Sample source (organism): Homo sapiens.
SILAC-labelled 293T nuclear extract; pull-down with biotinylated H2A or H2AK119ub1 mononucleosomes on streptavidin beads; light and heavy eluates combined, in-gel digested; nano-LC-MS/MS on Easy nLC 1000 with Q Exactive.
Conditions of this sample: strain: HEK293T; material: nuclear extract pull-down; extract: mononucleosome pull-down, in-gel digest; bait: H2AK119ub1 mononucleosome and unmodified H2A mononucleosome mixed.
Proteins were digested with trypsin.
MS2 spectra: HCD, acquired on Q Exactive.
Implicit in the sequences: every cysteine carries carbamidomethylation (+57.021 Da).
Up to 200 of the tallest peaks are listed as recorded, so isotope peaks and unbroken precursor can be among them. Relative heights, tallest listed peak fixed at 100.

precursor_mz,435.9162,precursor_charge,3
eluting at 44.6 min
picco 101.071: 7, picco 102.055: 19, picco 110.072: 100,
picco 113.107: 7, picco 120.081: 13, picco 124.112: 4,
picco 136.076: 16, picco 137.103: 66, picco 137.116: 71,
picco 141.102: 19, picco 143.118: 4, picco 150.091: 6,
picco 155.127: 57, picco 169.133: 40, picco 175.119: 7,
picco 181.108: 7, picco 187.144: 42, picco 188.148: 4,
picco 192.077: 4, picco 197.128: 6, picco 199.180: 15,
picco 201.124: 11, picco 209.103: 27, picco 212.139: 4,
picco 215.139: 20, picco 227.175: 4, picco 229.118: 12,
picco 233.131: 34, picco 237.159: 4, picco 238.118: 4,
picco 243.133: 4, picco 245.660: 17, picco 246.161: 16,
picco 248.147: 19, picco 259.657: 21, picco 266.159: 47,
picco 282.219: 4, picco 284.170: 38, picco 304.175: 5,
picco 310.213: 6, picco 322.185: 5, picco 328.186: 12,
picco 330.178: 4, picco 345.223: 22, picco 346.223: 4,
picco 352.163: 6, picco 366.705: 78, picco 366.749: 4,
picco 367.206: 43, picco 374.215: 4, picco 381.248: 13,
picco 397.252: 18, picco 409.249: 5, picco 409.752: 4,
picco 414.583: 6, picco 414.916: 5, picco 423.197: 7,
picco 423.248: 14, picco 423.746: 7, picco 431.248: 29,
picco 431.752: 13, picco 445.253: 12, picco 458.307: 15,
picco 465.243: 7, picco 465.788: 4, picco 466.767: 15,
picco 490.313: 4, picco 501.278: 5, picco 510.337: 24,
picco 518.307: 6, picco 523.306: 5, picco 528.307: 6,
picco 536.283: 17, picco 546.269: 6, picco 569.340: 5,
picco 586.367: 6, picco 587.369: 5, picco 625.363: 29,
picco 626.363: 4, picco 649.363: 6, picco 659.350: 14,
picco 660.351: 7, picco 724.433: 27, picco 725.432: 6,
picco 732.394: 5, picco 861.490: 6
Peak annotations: 155.127 [y1 +K(+8)]; 284.170 [y2 +E]; 397.252 [y3 +I]; 510.337 [y4 +L]; 625.363 [y5 +D]; 724.433 [y6 +V]; 861.490 [y7 +H]; 431.248 [y7(2+)]; 466.767 [y8(2+) +A]; 523.306 [y9(2+) +L]; 137.116 [y1-18]; 266.159 [y2-18]; 197.128 [b2-64]; 310.213 [b3-64]; 381.248 [b4-64]; 518.307 [b5-64]; 233.131 [a2]; 414.583 [parent-64(3+)]; 322.185 [int(LAH)]; 328.186 [int(VDL)]; 352.163 [int(HVD)]; 423.197 [int(AHVD)]; 465.243 [int(HVDL)]; 102.055 [Imm-E]; 110.072 [Imm-H]; 414.916 [parent-64(3+) isotope]; 431.752 [y7(2+) isotope]; 626.363 [y5 isotope]; 725.432 [y6 isotope]
Top candidate: M(ox)LLAHVDLIEK(+8) (99%)
Modifications: oxidation on M1 and a heavy SILAC label on K11 | Chemical formula: C52[13C]6H100N12[15N]2O17S | Calculated monoisotopic mass: 1304.7254 Da | Bond coverage: 9 of 10 | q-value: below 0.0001 | Protein match: DNA-directed RNA polymerases I, II, and III subunit RPABC5 (POLR2L, P62875) | Residues: 48-58 | Stretches of unproven order: M1-L2